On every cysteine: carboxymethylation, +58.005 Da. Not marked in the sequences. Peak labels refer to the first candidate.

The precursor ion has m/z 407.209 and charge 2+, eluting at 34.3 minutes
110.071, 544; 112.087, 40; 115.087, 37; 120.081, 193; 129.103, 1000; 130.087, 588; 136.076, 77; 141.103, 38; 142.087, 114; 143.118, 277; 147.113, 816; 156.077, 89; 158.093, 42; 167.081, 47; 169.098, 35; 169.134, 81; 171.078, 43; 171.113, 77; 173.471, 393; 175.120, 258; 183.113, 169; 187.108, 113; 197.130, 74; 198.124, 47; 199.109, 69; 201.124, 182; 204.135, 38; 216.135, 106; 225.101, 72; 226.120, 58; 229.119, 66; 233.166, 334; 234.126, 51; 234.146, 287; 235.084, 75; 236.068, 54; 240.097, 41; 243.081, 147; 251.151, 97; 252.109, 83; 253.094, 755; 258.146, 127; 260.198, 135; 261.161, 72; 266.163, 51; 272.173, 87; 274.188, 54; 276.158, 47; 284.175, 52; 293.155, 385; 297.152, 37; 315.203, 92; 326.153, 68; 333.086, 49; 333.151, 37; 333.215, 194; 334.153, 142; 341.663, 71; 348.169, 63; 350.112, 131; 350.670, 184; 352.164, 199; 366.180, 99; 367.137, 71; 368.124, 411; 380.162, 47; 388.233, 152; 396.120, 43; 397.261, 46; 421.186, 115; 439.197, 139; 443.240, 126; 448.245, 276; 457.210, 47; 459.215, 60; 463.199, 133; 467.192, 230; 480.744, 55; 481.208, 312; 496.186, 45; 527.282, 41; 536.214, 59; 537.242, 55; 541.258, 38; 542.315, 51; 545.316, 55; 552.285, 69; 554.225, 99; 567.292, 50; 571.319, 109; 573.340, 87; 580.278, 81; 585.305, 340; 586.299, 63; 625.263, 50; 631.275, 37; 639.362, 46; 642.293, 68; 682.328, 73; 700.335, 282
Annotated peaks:
| m/z | ion |
|---|---|
| 147.113 | y1+ +K |
| 234.146 | y2+ +S |
| 333.215 | y3+ +V |
| 448.245 | y4+ +D |
| 585.305 | y5+ +H |
| 293.155 | y5++ |
| 700.335 | y6+ +D |
| 350.670 | y6++ |
| 229.119 | b2+ +LD |
| 366.180 | b3+ +H |
| 481.208 | b4+ +D |
| 580.278 | b5+ +V |
| 334.153 | b6++ +S |
| 129.103 | y1-H2O+ |
| 130.087 | y1-NH3+ |
| 216.135 | y2-H2O+ |
| 315.203 | y3-H2O+ |
| 567.292 | y5-H2O+ |
| 682.328 | y6-H2O+ |
| 341.663 | y6-H2O++ |
| 348.169 | b3-H2O+ |
| 463.199 | b4-H2O+ |
| 201.124 | a2+ |
| 552.285 | a5+ |
| 352.164 | int. HDV |
| 368.124 | int. DHD |
| 439.197 | int. HDVS |
| 467.192 | int. DHDV |
| 110.071 | immonium H |
Best hit: LDHDVSK 99%
Modified residues: none
Theoretical neutral mass: 812.4028 Da
Bond coverage: 6 of 6
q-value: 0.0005
Protein match: Merlin (NF2, P35240)
Protein positions: 82-88
Precursor neutral mass: 812.403 Da
Peptide ends: one end was not made by the enzyme

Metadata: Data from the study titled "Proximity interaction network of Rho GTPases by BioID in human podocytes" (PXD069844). Sample species: Homo sapiens. The sample: material: immortalized podocytes, streptavidin pulldown; treatment: BioID bait Rac1; genotype: wild type. The proteins had been digested by trypsin. Mass spectrometer used: Orbitrap Fusion.